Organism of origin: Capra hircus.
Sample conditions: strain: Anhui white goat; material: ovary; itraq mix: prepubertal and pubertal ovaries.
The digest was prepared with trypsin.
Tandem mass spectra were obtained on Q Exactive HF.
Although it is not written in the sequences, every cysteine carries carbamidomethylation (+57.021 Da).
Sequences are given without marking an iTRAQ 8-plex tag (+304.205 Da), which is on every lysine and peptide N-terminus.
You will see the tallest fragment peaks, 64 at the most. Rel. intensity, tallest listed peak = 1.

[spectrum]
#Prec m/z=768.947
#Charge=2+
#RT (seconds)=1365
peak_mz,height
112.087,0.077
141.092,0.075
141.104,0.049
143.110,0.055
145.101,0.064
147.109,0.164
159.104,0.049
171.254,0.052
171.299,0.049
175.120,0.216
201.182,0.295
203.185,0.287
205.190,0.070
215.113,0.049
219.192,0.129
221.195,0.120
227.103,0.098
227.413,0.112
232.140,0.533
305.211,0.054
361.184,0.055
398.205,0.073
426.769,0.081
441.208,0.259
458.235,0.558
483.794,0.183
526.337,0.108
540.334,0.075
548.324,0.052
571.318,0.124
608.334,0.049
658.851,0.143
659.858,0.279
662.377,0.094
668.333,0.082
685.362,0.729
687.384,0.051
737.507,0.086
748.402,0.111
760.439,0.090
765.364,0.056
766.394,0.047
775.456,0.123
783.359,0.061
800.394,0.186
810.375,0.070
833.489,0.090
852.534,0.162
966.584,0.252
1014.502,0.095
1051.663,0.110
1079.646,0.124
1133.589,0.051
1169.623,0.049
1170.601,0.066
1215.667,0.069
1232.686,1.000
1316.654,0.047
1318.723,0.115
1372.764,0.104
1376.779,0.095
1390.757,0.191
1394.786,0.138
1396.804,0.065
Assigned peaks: {"175.120": "y1+", "232.140": "y2+", "361.184": "y3+", "458.235": "y4+", "571.318": "y5+", "685.362": "y6+", "800.394": "y7+", "737.507": "b1+", "852.534": "b2+", "966.584": "b3+", "1079.646": "b4+", "540.334": "b4++", "215.113": "y2-NH3+", "441.208": "y4-NH3+", "668.333": "y6-NH3+", "783.359": "y7-NH3+", "760.439": "precursor-NH3++", "112.087": "immonium R-NH3", "305.211": "intact tag"}
Best match: KDNIPEGR - 99%
Molecular formula: C52[13C]14H113N19[15N]2O20
Calculated mass: 1535.8881 Da
Share of listed intensity explained: 41%
Bond coverage: 7 of 7
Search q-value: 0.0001
Measured neutral mass: 1535.879 Da
Residues whose order the peaks leave open: none